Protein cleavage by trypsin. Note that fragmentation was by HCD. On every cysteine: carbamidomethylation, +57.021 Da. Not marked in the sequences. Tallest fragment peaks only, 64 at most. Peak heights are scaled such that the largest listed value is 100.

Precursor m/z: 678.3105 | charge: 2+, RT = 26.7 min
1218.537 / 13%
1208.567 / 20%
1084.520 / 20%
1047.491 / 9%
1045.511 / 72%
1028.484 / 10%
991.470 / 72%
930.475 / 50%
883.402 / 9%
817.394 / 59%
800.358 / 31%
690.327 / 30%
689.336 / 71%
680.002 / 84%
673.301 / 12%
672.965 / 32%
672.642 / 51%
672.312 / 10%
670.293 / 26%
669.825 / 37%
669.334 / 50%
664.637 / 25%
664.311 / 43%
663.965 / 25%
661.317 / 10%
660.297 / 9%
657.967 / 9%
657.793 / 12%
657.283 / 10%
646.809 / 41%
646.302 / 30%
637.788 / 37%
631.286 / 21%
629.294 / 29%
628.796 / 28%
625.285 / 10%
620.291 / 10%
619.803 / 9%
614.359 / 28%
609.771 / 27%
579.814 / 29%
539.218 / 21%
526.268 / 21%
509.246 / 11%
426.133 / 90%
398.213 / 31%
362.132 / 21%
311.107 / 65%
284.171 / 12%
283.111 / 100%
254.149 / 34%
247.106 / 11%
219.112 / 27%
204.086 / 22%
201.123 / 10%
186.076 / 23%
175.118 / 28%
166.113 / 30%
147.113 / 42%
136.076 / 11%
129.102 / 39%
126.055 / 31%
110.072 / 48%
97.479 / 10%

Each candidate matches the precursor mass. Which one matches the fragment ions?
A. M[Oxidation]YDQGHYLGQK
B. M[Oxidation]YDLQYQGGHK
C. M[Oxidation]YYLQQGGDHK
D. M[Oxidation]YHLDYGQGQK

B, namely M[Oxidation]YDLQYQGGHK. For the b and y ions, the match counts are 6 for A, 12 for B, 5 for C and 4 for D.

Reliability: very likely
Peak labels: a2 = 283.111 | b3 = 426.133 | y9 = 1045.511 | y6 = 689.336 | b2 = 311.107 | y7 = 817.394 | y8 = 930.475 | imm. H = 110.072 | y1 = 147.113 | parent-CH4SO++ isotope = 646.809 | y1-H2O = 129.102 | y7-NH3 = 800.358 | y4 = 398.213 | parent-CH4SO++ = 646.302 | b3-CH4SO = 362.132 | y5 = 526.268 | b4 = 539.218 | y10 = 1208.567 | y2 = 284.171 | y5-NH3 = 509.246 | imm. Y = 136.076 | b2-CH4SO = 247.106 | y9-NH3 = 1028.484 | y6-NH3 = 672.312